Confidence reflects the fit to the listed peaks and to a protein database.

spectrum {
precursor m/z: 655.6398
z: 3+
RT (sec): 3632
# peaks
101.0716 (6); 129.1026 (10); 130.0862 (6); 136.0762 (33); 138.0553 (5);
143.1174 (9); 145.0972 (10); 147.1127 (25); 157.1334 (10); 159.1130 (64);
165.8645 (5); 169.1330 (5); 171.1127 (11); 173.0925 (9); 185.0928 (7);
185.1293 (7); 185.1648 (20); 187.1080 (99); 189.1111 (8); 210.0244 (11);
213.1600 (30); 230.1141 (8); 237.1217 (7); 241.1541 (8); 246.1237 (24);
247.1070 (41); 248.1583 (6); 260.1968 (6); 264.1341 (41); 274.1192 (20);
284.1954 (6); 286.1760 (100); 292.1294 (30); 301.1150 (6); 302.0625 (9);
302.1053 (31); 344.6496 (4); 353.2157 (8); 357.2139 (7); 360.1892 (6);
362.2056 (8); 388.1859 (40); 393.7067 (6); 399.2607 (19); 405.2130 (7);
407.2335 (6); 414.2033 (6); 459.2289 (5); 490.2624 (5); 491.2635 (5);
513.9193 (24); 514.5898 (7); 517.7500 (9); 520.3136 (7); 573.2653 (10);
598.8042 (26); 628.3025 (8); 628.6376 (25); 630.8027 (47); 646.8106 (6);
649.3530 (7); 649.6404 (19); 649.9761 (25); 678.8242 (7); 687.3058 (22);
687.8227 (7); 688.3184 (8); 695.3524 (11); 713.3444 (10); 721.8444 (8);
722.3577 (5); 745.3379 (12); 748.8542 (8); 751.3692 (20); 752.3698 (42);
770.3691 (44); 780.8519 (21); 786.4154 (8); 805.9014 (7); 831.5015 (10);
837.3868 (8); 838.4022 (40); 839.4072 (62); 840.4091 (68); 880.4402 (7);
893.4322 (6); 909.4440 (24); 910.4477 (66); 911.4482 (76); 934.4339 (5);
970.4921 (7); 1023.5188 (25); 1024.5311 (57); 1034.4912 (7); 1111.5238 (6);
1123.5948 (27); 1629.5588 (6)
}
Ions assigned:
a1+	101.0716
y1-H2O+	129.1026
y1-NH3+	130.0862
imm Y	136.0762
y1+	147.1127
y2+	260.1968
a2+	264.1341
b2-H2O+	274.1192
b2+	292.1294
internal-ADN	301.1150
b3-NH3+	388.1859
y6++	393.7067
b3+	405.2130
y3+	407.2335
b4-NH3+	459.2289
y8++	517.7500
y4+	520.3136
b5-H2O+	573.2653
y10-CH4SO++	598.8042
y10++	630.8027
y5+	649.3530
precursor-H2O+++	649.6404
precursor-NH3+++	649.9761
y11-H2O++	678.8242
b6-H2O+	687.3058
y11++	687.8227
y11++ isotope	688.3184
y12++	745.3379
y13-CH4SO++	748.8542
y13++	780.8519
y6+	786.4154
y14++	837.3868
y8+	1034.4912
Ranking: {"QYLADNPETM[Oxidation]HEIM[Oxidation]LK": "99%"}
Explained intensity: 28%; Cleavages seen: 12 of 15; Species: Liquorilactobacillus hordei
Probably mixed in: SVVLASGGFGANTK [z=2] - b2+ 187.1080, y2+ 248.1583, b3+ 286.1760, y3+ 362.2056, b4+ 399.2607, y5+ 490.2624, y8+ 751.3692, y9+ 838.4022, y10+ 909.4440

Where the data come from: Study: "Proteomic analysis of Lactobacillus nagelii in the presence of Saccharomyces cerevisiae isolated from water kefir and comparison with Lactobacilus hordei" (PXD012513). Sample details: organism: Liquorilactobacillus hordei; strain: TMW 1.1822; material: whole culture cells; treatment: none (single culture); time: 10 hour; medium: water kefir medium. Peptides were produced with trypsin as the protease. The spectra come from Q Exactive HF, and fragmentation was by HCD.